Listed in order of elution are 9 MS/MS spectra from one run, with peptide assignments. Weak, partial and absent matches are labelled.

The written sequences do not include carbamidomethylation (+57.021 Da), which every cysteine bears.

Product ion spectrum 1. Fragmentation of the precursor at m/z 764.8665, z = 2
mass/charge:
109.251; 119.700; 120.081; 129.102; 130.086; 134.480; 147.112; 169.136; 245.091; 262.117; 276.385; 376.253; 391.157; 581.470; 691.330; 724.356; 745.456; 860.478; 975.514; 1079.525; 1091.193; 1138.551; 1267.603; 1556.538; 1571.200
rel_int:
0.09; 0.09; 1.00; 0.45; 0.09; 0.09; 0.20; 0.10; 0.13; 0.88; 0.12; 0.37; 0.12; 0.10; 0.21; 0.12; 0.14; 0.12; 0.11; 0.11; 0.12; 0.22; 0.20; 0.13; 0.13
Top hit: no peptide assigned
Observed mass: 1527.718 Da

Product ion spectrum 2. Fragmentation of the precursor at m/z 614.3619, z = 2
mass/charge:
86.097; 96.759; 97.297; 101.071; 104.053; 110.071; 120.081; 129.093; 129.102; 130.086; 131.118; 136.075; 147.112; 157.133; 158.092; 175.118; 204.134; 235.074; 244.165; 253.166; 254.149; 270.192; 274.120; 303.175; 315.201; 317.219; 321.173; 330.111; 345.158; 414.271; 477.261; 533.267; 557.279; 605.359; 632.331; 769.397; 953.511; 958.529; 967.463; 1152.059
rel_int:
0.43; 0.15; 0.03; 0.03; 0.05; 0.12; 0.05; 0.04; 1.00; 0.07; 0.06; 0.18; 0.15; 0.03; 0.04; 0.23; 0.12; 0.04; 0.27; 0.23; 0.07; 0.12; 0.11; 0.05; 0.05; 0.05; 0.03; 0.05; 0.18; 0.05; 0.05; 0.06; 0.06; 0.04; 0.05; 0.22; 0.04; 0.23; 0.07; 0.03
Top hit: no confident match
Observed mass: 1226.709 Da

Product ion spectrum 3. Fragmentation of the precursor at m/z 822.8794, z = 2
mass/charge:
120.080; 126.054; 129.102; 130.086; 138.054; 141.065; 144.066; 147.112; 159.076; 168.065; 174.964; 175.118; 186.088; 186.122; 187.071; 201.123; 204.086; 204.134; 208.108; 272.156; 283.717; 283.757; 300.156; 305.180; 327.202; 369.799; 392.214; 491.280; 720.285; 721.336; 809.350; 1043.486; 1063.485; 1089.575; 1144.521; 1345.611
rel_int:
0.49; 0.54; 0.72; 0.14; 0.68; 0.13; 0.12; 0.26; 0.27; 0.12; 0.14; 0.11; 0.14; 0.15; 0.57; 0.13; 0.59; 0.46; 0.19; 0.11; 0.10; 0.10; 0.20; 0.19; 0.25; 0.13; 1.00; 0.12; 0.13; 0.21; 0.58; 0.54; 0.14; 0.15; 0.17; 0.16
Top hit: no confident match
Observed mass: 1643.744 Da

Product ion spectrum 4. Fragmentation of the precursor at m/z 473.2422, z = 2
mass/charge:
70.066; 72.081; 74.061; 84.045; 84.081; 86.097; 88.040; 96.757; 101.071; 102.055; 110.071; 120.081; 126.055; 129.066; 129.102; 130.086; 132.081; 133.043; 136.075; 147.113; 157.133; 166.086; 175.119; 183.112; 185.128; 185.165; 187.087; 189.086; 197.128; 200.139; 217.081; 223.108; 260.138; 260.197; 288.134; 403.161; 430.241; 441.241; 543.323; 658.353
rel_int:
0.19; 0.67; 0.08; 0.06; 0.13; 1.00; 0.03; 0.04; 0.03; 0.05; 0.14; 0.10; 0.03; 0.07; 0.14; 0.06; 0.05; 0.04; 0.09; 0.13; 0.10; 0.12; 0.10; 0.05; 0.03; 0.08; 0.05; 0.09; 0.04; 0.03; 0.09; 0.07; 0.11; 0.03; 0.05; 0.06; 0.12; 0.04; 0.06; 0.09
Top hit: TWDIPSAR, probability 60% or something unlisted, probability 40%
Observed mass: 944.470 Da
Identified fragments:
* 70.066 = imm P
* 74.061 = a1
* 86.097 = imm L/I
* 88.040 = imm D
* 175.119 = y1
* 260.138 = a2
* 288.134 = b2
* 403.161 = b3
* 430.241 = y4
* 543.323 = y5
* 658.353 = y6

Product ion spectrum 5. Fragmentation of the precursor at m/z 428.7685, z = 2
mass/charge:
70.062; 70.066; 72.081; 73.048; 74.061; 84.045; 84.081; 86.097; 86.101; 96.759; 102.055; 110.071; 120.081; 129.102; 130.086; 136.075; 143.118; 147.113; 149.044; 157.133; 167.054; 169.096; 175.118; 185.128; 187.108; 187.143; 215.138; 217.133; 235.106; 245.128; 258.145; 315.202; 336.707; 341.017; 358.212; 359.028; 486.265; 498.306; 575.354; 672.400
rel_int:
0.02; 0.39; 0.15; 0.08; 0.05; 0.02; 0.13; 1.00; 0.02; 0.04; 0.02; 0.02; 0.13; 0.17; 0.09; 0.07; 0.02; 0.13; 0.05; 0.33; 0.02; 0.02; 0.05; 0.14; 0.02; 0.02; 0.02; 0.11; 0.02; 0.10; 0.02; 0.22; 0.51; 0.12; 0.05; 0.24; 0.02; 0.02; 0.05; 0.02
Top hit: LAPFLPAK, probability 50% or something unlisted, probability 50%
Observed mass: 855.522 Da
Identified fragments:
* 70.066 = imm P
* 84.081 = imm K-NH3
* 86.097 = imm L/I
* 120.081 = imm F
* 129.102 = y1-H2O
* 130.086 = y1-NH3
* 147.113 = y1
* 157.133 = a2
* 169.096 = int AP
* 185.128 = b2
* 217.133 = int PF-CO
* 245.128 = int PF
* 315.202 = y3
* 336.707 = y6++
* 358.212 = int PFL
* 575.354 = y5
* 672.400 = y6

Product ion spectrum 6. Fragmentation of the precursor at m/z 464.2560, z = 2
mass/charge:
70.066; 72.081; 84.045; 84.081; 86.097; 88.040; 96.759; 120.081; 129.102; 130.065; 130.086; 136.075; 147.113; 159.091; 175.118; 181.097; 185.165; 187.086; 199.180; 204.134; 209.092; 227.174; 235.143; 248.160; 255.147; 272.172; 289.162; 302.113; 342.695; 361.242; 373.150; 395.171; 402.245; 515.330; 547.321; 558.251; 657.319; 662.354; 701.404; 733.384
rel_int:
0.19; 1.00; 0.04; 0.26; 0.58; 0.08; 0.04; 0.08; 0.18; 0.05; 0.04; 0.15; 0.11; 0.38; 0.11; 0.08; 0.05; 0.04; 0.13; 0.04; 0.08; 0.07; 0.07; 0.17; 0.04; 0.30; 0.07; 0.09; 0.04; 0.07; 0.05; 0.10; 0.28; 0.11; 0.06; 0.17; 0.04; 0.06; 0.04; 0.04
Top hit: EPWILNR, probability 90%
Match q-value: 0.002; Source protein: Aminopeptidase (TRIADDRAFT_20166, B3RHX4); Residues: 767-773; Observed mass: 926.497 Da; Order taken from the database: E1-P2
Identified fragments:
* 70.066 = imm P
* 84.045 = imm E-H2O
* 86.097 = imm L/I
* 159.091 = imm W
* 175.118 = y1
* 209.092 = b2-H2O
* 289.162 = y2
* 342.695 = y5-NH3++
* 395.171 = b3-H2O
* 402.245 = y3
* 515.330 = y4
* 701.404 = y5

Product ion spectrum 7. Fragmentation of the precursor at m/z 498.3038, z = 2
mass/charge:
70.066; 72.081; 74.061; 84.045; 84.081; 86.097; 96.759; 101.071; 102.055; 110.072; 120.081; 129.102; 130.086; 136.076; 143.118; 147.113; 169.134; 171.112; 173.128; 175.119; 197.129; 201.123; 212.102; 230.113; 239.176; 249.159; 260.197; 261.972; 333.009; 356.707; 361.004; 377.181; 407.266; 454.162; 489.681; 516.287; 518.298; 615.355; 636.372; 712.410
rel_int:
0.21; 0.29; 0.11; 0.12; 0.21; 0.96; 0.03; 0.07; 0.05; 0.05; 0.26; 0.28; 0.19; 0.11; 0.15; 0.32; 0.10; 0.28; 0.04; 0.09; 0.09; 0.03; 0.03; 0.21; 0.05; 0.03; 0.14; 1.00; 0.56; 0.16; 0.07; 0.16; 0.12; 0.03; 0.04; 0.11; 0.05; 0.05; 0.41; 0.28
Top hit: VALPVNLNR, probability 85% or something unlisted, probability 15%
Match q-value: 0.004; Observed mass: 994.593 Da; Order taken from the database: V1-A2, N6-N8
Identified fragments:
* 70.066 = imm P
* 72.081 = imm V
* 86.097 = imm L/I
* 143.118 = a2
* 171.112 = b2
* 175.119 = y1
* 356.707 = y6++
* 516.287 = y4
* 615.355 = y5
* 712.410 = y6

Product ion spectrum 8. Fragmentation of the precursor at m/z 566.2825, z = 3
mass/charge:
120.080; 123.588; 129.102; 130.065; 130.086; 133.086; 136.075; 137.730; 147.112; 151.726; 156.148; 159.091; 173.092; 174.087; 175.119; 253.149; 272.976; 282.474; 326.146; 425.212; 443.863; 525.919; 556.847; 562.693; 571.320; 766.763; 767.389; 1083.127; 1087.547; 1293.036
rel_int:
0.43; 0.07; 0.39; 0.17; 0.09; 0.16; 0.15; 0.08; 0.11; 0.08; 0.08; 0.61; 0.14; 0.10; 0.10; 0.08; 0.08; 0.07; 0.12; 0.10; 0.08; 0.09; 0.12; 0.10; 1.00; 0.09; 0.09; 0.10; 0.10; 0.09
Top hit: not identified
Observed mass: 1695.826 Da

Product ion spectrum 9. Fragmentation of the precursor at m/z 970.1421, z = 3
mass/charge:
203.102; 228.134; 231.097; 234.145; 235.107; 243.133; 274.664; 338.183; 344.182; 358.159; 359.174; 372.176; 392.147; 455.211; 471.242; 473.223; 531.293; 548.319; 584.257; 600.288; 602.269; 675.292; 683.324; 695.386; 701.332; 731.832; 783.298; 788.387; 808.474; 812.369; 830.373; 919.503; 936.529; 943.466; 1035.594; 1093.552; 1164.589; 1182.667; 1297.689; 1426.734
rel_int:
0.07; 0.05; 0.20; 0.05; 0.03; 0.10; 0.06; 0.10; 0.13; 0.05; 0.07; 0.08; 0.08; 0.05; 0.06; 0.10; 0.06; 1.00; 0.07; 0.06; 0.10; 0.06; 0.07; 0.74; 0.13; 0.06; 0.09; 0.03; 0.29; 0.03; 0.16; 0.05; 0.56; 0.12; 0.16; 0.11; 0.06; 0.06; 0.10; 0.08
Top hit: no reliable match
Observed mass: 2907.404 Da

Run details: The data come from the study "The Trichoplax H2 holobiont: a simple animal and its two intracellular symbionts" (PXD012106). The material is from Trichoplax sp. H2. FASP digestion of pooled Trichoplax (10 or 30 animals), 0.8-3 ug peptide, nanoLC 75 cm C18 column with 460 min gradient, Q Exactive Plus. Conditions of this sample: material: whole animals. Digestion of the proteins employed trypsin. Fragmentation was done with HCD.